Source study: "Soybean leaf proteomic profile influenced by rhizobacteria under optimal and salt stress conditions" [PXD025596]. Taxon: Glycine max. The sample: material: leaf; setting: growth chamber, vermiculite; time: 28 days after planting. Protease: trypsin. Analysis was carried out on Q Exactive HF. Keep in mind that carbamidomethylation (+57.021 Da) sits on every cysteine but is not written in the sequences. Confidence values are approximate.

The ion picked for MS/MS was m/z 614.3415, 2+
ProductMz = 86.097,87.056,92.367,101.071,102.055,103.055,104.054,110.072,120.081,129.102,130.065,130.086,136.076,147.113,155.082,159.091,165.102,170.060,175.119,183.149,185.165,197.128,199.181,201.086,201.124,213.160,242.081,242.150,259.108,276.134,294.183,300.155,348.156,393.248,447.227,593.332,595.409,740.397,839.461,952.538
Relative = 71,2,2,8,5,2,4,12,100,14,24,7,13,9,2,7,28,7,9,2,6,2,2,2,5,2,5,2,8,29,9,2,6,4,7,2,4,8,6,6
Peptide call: FQIVFAEVFK
Match confidence: secure, 99%
Bond coverage: 7 of 9
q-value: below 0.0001
Neutral mass: 1226.668 Da
Order not shown by the fragments: F1-Q2, A6-E7
Fragment matches: 147.113 = y_1; 294.183 = y_2; 393.248 = y_3; 593.332 = y_5; 740.397 = y_6; 839.461 = y_7; 952.538 = y_8; 276.134 = b_2; 129.102 = y_1-H2O; 130.086 = y_1-NH3; 259.108 = b_2-NH3; 185.165 = int. IV-CO; 201.086 = int. AE; 213.160 = int. IV; 242.150 = int. QI; 300.155 = int. AEV; 348.156 = int. FAE; 447.227 = int. VFAE; 86.097 = Imm-L/I; 101.071 = Imm-Q; 102.055 = Imm-E; 120.081 = Imm-F